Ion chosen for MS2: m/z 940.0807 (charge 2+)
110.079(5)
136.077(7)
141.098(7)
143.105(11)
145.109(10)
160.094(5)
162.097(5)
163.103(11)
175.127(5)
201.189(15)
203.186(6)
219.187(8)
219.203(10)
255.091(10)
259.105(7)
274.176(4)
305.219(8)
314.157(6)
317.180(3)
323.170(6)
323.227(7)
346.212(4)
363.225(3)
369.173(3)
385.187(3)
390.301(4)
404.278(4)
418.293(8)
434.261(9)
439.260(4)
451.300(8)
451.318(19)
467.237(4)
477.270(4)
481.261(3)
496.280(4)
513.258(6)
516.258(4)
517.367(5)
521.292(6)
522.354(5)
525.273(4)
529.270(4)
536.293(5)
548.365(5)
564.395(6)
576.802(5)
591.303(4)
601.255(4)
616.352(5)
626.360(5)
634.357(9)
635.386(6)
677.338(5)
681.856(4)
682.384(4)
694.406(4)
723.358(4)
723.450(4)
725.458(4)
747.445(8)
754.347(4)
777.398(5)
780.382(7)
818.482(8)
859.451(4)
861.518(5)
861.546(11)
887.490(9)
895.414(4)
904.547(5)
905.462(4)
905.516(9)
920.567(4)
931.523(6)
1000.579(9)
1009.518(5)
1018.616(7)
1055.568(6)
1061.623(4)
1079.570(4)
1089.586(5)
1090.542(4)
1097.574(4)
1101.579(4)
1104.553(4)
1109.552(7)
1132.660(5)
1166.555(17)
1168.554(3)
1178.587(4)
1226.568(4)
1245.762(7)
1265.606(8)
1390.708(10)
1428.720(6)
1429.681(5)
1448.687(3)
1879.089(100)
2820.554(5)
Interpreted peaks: y1 +K(+304.21) = 451.32 | y2 +L = 564.40 | y5 +PAE = 861.55 | y9 = 1245.76 | y11 2+ +SI = 723.45 | b1 +(+304.21)-E = 434.26 | b2 +S = 521.29 | b4 +IL = 747.45 | b5 +A = 818.48 | b6 +S = 905.52 | b7 +I = 1018.62 | b3-H2O = 616.35 | b7-H2O = 1000.58
ID: (+304.21)-ESILASIPAELK(+304.21) 99%
Modified residues: an iTRAQ 8-plex tag on the N-terminus and an iTRAQ 8-plex tag on K12
Molecular formula: C71[13C]14H147N19[15N]2O25
Monoisotopic mass: 1878.1287 Da
Precursor error: +9.6 ppm
Share of listed intensity explained: 16%
Cleavages seen: 9 of 11
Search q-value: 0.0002
Stretches of unproven order: P8-E10

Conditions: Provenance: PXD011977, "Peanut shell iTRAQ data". The sample derives from Arachis hypogaea. Experimental condition: run type: fraction series; material: shell; extract: high-pH reversed-phase peptide fraction; itraq channels: mixed treatment conditions. Proteins were digested with trypsin. The mass spectrometer used for acquisition was TripleTOF 5600.